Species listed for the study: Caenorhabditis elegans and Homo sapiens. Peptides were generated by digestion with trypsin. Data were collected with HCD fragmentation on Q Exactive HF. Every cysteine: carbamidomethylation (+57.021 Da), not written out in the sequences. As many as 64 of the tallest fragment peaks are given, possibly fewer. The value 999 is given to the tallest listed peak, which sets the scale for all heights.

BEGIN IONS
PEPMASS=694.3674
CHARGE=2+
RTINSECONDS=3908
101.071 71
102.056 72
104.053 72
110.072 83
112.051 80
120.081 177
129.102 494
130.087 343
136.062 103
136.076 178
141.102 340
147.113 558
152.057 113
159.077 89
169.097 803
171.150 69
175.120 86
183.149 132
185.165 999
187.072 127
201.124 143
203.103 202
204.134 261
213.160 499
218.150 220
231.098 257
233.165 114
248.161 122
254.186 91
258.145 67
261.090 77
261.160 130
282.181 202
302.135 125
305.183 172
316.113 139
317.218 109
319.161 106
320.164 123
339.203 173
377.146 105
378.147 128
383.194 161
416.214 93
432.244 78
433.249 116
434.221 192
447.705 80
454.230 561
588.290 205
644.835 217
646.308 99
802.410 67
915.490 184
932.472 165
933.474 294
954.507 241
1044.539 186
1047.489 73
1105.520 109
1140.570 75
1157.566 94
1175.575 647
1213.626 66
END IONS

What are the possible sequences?
VIMEIRPDEGTK
Posterior probability: 0.99

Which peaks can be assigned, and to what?
102.06 = imm E, 104.05 = imm M, 129.10 = y1-H2O, 130.09 = y1-NH3, 147.11 = y1, 159.08 = internal-GT, 185.17 = a2, 187.07 = internal-EG, 213.16 = b2, 248.16 = y2, 261.09 = internal-ME, 305.18 = y3, 416.21 = y4-H2O, 434.22 = y4, 588.29 = y10^2+, 644.84 = y11^2+, 646.31 = y6, 802.41 = y7, 915.49 = y8, 954.51 = b8, 1044.54 = y9, 1140.57 = b10, 1157.57 = y10-H2O, 1175.58 = y10